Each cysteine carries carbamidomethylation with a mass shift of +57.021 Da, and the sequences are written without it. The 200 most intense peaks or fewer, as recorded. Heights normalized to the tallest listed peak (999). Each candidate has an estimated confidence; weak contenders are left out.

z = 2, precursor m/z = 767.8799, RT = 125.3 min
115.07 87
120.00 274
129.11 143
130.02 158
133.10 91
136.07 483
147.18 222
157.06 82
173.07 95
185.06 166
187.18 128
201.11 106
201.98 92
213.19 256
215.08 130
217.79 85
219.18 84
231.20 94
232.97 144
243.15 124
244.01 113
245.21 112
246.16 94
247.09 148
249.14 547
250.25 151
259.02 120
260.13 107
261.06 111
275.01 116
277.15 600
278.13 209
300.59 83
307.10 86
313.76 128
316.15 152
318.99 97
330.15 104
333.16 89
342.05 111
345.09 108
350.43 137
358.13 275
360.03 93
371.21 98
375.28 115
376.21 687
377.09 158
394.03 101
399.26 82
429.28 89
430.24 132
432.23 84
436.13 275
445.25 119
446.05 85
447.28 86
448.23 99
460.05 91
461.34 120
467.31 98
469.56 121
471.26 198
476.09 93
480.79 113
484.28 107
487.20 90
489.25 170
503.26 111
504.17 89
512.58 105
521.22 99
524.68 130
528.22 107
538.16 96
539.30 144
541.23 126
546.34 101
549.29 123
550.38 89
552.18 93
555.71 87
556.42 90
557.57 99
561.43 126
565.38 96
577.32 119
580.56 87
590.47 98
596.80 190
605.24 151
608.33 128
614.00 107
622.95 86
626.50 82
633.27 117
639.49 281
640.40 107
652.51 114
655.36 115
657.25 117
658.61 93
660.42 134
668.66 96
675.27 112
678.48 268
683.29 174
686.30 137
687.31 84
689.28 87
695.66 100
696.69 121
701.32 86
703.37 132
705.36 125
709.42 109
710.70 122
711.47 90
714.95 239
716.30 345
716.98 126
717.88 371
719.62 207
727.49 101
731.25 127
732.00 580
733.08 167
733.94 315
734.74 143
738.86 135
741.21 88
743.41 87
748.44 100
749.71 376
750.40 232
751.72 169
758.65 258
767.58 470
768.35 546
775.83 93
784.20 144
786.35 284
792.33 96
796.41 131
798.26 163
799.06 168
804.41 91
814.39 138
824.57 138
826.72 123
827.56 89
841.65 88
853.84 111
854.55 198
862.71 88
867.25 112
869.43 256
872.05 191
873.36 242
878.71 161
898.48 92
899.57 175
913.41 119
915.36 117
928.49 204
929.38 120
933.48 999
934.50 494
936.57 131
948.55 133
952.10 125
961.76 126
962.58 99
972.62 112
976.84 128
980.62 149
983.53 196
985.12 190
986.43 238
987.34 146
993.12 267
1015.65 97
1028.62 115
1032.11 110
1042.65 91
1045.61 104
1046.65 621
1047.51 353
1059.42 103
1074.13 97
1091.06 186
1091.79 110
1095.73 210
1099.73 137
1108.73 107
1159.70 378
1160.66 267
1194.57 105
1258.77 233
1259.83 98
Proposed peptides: {"EFVLLFM(ox)TFDEK": "secure"}
Chemical formula: C73H107N13O21S
Theoretical neutral mass: 1533.7425 Da
Intensity explained: 22%
Cleavages seen: 7 of 11
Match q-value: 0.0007
Taxon: Homo sapiens
Observed mass: 1533.745 Da
Residues the ladder does not order: E1-F2, T8-E11
What each peak is:
147.18: y1
249.14: a2
277.15: b2
376.21: b3
377.09: b3 13C
471.26: b4-H2O
489.25: b4
639.49: y5
640.40: y5 13C
749.71: b6
786.35: y6
933.48: y7
934.50: y7 13C
1046.65: y8
1047.51: y8 13C
1159.70: y9
1160.66: y9 13C
1258.77: y10

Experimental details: The sample under study is from Homo sapiens. Sample conditions: material: neuron-derived exosomes from blood plasma; extract: L1CAM immunocapture, S-trap tryptic digest. Digestion: trypsin. Instrument = Orbitrap Fusion; fragmentation = HCD. Low-resolution MS/MS; allow 0.5 m/z on fragment masses.